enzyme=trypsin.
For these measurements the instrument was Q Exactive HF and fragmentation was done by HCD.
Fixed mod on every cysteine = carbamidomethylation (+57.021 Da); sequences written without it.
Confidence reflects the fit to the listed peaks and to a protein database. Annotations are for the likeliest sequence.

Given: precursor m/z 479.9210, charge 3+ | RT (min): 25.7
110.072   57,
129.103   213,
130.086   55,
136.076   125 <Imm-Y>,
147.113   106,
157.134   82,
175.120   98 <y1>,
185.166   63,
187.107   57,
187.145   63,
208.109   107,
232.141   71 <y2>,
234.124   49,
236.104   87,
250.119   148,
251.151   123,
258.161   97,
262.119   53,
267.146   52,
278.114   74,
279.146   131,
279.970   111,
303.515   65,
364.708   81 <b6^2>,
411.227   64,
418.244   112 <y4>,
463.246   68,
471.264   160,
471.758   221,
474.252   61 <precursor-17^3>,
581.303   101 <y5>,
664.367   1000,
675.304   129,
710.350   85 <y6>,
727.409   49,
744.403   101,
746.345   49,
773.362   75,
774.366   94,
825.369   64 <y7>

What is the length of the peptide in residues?
A total of 12 residues.

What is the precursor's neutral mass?
1436.741 Da, found by subtracting 1.00728 from the m/z and multiplying the difference by 3.

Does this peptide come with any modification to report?
No.

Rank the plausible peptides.
RLTNKDEYSVGR, 99%

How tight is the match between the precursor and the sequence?
Against the calculated m/z of 479.9197, the error is +2.8 ppm.

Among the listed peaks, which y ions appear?
y1, y2, y4, y5, y6 and y7.

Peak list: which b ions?
b6.